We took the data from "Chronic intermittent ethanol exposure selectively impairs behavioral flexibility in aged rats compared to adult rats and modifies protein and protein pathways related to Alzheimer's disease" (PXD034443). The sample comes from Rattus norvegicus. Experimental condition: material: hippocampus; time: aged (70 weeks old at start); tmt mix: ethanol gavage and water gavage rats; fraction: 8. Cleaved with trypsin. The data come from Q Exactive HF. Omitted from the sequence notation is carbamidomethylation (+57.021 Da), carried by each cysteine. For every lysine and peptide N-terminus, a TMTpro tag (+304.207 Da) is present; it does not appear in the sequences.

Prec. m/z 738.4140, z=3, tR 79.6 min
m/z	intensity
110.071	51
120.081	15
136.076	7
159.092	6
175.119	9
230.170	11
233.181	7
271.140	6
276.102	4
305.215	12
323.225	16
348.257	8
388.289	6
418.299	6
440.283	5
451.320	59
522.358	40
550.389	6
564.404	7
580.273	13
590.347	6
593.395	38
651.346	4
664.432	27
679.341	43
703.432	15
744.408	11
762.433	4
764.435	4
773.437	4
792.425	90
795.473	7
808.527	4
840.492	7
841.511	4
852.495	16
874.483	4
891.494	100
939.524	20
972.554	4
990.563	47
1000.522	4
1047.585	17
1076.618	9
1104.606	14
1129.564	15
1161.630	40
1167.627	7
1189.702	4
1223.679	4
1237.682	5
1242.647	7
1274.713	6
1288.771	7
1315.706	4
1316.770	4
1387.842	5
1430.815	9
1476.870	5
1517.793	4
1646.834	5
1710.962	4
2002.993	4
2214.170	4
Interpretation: CDVIVVGGGISGMAAAK - 99%
Modified residues: only the fixed ones
Elemental formula: C83[13C]14H167N21[15N]4O28S2
Calculated mass: 2212.2205 Da
Share of listed intensity explained: 66%
Bonds covered: 15 of 16
Source protein: Amine oxidase [flavin-containing] B (Maob, P19643)
Protein positions: 5-21
Species: Rattus norvegicus
Measured neutral mass: 2212.220 Da
Stretches of unproven order: C1-D2
Peak annotations: 451.320 is y1, 522.358 is y2, 593.395 is y3, 664.432 is y4, 795.473 is y5, 852.495 is y6, 939.524 is y7, 1223.679 is y11, 580.273 is b2, 679.341 is b3, 792.425 is b4, 891.494 is b5, 990.563 is b6, 1047.585 is b7, 1104.606 is b8, 1161.630 is b9, 1274.713 is b10, 972.554 is b6-H2O, 651.346 is a3, 764.435 is a4, 1076.618 is a8, 271.140 is int. VGGG, 276.102 is int. SGM, 305.215 is intact tag